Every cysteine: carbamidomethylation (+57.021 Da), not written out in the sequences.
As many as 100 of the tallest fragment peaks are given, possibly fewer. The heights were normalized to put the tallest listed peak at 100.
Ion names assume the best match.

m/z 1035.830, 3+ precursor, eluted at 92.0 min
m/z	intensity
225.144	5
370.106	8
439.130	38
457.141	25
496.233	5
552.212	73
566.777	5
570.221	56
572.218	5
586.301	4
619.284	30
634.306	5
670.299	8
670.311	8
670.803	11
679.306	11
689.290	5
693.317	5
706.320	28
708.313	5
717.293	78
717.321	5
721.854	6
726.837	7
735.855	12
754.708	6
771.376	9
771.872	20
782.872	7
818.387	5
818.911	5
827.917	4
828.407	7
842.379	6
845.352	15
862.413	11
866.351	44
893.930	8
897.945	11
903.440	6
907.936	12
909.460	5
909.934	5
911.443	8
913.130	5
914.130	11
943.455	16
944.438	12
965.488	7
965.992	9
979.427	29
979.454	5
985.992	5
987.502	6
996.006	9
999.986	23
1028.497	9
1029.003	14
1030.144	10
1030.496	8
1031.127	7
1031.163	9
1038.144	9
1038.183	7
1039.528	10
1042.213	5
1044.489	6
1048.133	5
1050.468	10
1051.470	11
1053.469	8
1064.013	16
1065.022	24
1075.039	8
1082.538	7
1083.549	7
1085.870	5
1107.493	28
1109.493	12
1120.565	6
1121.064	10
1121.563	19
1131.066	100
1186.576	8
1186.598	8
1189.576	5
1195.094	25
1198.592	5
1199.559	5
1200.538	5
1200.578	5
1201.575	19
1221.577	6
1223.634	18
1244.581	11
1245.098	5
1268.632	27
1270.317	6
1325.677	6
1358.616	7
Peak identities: 619.284 y5 | 706.320 y6 +S | 866.351 y7 +C | 979.427 y8 +I | 1050.468 y9 +A | 1107.493 y10 +G | 782.872 y14++ | 818.387 y15++ +A | 903.440 y17++ +GL | 1199.559 b10 | 679.306 b12++ +TG | 735.855 b13++ +L | 771.376 b14++ +A | 827.917 b15++ +L | 907.936 b16++ +C | 943.455 b17++ +A | 999.986 b18++ +L | 1028.497 b19++ +G | 1064.013 b20++ +A | 1120.565 b21++ +I | 1200.578 b22++ +C | 689.290 y6-NH3 | 717.321 y13-H2O++ | 670.299 b12-H2O++ | 670.803 b12-NH3++ | 726.837 b13-H2O++ | 818.911 b15-H2O++ | 1030.144 precursor-NH3+++ | 1029.003 b19++ 13C | 1051.470 y9 13C | 1121.064 b21++ 13C | 1121.563 b21++ 13C2
Interpretation: NDLNHSNQYITGLALCALGAICSPEMSR (prob. 0.99)
Modified residues: only the fixed ones
Molecular formula: C129H209N39O44S3
Calculated mass: 3104.4478 Da
Matched intensity: 32%
Cleavages seen: 14 of 27
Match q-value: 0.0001
Measured neutral mass: 3104.468 Da
Residues whose order the peaks leave open: N1-I10, P24-R28

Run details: Source species: Adineta vaga. The sample: material: whole animal soluble protein extract. Digestion: trypsin. Acquisition was done on timsTOF Pro.